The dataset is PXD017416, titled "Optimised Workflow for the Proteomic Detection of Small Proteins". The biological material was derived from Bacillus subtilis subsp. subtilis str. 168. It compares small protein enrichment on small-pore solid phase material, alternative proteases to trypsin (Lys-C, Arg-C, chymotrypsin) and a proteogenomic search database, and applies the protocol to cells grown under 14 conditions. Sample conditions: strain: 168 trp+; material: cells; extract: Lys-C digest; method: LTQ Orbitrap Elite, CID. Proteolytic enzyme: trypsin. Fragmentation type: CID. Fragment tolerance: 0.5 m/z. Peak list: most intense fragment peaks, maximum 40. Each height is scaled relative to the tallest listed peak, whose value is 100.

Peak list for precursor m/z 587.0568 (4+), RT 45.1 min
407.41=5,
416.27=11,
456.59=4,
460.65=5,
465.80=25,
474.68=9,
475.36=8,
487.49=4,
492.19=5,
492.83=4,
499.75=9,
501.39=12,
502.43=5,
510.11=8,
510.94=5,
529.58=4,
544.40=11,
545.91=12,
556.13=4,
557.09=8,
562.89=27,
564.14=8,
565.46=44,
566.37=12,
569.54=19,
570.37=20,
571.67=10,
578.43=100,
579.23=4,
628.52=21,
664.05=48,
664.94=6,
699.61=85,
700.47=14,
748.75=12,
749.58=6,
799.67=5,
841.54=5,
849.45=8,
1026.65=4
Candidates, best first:
1. AAARGGYTTVAAMPNTRPVPDTK | 0.90
Molecular formula: C100H165N31O32S | Precursor mass error: +1.0 ppm | Share of listed intensity explained: 42% | Bond coverage: 6 of 22 | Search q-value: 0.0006 | Precursor neutral mass: 2344.198 Da | Order not fixed by the main ion series: A1-T8, P14-K23
Marked peaks: b10^2 474.68 | y14^3 499.75 | b11-H2O^2 501.39 | b11^2 510.11 | b12^2 545.91 | y10^2 562.89 | y11^2 628.52 | y12^2 664.05 | y13^2 699.61 | y14^2 748.75 | y15^2 799.67 | b9 849.45